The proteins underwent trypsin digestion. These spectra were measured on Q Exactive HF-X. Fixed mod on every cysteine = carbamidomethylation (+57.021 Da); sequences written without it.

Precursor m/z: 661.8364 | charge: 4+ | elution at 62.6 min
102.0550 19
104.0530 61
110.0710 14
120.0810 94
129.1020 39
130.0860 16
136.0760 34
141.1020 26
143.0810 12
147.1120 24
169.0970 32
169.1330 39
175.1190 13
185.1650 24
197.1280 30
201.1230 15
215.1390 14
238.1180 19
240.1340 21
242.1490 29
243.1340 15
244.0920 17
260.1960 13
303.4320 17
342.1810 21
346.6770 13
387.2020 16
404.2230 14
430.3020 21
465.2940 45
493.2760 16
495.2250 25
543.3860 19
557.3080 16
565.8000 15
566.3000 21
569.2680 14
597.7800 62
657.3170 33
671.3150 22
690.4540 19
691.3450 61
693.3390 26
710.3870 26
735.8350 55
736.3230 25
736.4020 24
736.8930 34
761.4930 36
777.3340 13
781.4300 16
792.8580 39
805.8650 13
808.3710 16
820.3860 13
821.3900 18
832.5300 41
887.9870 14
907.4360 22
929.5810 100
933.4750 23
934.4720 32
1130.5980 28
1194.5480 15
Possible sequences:
#1 IQYHEHVTEGFENMPAAFIGLLK (99%)
Theoretical neutral mass: 2643.3155 Da
Error: +0.4 ppm
Intensity explained: 58%
Bonds covered: 16 of 22
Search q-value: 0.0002
Observed mass: 2643.316 Da
Fragment ions:
102.0550 19 E immonium
104.0530 61 M immonium
110.0710 14 H immonium
120.0810 94 F immonium
129.1020 39 y1-18
130.0860 16 y1-17
136.0760 34 Y immonium
141.1020 26 internal PA-28
143.0810 12 ?
147.1120 24 y1
169.0970 32 internal PA
169.1330 39 ?
175.1190 13 ?
185.1650 24 ?
197.1280 30 ?
201.1230 15 internal VT
215.1390 14 ?
238.1180 19 ?
240.1340 21 ?
242.1490 29 b2
243.1340 15 ?
244.0920 17 internal EN
260.1960 13 y2
303.4320 17 ?
342.1810 21 ?
346.6770 13 ?
387.2020 16 b3-18
404.2230 14 ?
430.3020 21 y4
465.2940 45 y9^2
493.2760 16 ?
495.2250 25 ?
543.3860 19 y5
557.3080 16 internal PAAFIG
565.8000 15 ?
566.3000 21 ?
569.2680 14 b9^2
597.7800 62 b10^2
657.3170 33 ?
671.3150 22 b5
690.4540 19 y6
691.3450 61 ?
693.3390 26 ?
710.3870 26 ?
735.8350 55 b12^2
736.3230 25 ?
736.4020 24 ?
736.8930 34 ?
761.4930 36 y7
777.3340 13 ?
781.4300 16 ?
792.8580 39 b13^2
805.8650 13 ?
808.3710 16 b6
820.3860 13 ?
821.3900 18 ?
832.5300 41 y8
887.9870 14 ?
907.4360 22 b7
929.5810 100 y9
933.4750 23 ?
934.4720 32 ?
1130.5980 28 ?
1194.5480 15 b10
Probably co-isolated: AAPASIPPFPVLEPVTSCK [z=3] - b2 143.0810, b3 240.1340, y4 495.2250, y6 691.3450, y7 820.3860, y8 933.4750